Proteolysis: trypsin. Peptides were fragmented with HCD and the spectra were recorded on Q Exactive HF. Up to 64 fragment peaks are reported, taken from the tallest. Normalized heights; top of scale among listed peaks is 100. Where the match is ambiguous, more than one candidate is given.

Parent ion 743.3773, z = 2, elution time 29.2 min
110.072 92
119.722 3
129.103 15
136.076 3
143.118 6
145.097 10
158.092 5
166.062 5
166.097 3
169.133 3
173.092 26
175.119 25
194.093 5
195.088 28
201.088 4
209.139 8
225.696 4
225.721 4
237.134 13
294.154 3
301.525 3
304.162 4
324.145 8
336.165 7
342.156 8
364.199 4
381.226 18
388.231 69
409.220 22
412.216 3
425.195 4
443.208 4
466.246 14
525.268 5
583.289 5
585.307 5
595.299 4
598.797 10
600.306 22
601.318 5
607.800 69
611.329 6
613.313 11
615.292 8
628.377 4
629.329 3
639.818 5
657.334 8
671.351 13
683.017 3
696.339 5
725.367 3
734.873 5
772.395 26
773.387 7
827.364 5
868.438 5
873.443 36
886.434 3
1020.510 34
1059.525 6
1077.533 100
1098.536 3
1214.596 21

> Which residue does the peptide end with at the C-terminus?
R (arginine).

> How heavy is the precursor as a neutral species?
The expression (m/z − 1.00728) × 2 evaluates to 1484.740 Da.

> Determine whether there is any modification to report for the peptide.
Modifications to report: none.

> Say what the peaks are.
y1+ +R	175.119
y4+ +GGV	388.231
y6+ +PD	600.306
y7+ +A	671.351
y8+ +T	772.395
y9+ +T	873.443
y10+ +F	1020.510
y11+ +G	1077.533
y12+ +H	1214.596
y12++	607.800
y13++ +V	657.334
b2+ +TA	173.092
b4+ +VH	409.220
b5+ +G	466.246
b6+ +F	613.313
b9+ +TTA	886.434
y1-NH3+	158.092
y6-NH3+	583.289
y11-H2O+	1059.525
y12-H2O++	598.797
b6-H2O+	595.299
b9-H2O+	868.438
a2+	145.097
a4+	381.226
HG internal	195.088
VH-CO internal	209.139
VH internal	237.134
HGF internal	342.156
HGFT internal	443.208
H immonium	110.072

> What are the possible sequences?
1) TAVHGFTTAPDGGVR (99%)

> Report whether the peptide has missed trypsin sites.
Missed cleavages: none.

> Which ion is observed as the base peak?
Identity of m/z 1077.533: y11+ - the last 11 residues (GFTTAPDGGVR), charge 1+.

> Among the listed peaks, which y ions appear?
y1, y4, y6, y7, y8, y9, y10, y11, y12 and y13.

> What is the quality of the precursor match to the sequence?
theoretical_mz=743.3759; error=+1.9 ppm.